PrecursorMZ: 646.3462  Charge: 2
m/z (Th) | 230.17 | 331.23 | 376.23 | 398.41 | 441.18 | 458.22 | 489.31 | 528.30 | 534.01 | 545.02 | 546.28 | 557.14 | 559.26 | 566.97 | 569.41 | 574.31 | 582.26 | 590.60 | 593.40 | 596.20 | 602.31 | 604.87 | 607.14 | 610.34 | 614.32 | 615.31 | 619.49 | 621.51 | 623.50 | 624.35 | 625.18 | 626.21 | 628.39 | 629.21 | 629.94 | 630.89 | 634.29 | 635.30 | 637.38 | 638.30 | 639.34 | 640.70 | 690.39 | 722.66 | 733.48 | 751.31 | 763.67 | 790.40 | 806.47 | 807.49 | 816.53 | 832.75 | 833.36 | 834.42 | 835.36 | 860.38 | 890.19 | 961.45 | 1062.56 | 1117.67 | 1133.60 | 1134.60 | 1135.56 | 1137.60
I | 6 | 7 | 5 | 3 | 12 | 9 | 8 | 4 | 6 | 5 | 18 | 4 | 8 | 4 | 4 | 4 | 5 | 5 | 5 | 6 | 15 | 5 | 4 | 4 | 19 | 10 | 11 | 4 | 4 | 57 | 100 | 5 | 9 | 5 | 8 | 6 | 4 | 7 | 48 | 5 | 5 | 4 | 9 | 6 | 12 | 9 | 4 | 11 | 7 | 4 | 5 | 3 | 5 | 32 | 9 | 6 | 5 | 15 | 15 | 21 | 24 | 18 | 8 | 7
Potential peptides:
* (+229.16)-TTGIMTPGER - near certain
Chemical formula: C51[13C]4H95N14[15N]O18S
Theoretical neutral mass: 1290.6805 Da
Precursor mass error: -2.0 ppm
Share of listed intensity explained: 32%
Protein match: Mitochondrial carnitine/acylcarnitine carrier protein (Slc25a20, P97521)
Protein positions: 124-133
Species: Rattus norvegicus
Observed mass: 1290.678 Da
Specificity: one end was not made by the enzyme
Identified fragments:
y4	458.22
y5 +T	559.26
y6 +M	690.39
y8 +GI	860.38
y9 +T	961.45
b1 +(+229.16)-T	331.23
b3 +TG	489.31
b4 +I	602.31
b5 +M	733.48
b6 +T	834.42
b9 +PGE	1117.67
y4-NH3	441.18
b6-H2O	816.53
a4	574.31
a6	806.47
precursor-H2O^2+	637.38
b6 isotope	835.36

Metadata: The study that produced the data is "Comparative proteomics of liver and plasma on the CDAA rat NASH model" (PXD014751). The sample comes from Rattus norvegicus. Recorded for this sample: strain: Han Wistar (RjHan:WI); time: 12 weeks on diet; diet: CDAA and CSAA animals mixed in one TMT plex. The proteins were cleaved with trypsin. Fragmentation by CID; spectra measured on Orbitrap Fusion Lumos. Fragment masses are of low resolution, good to about 0.5 m/z.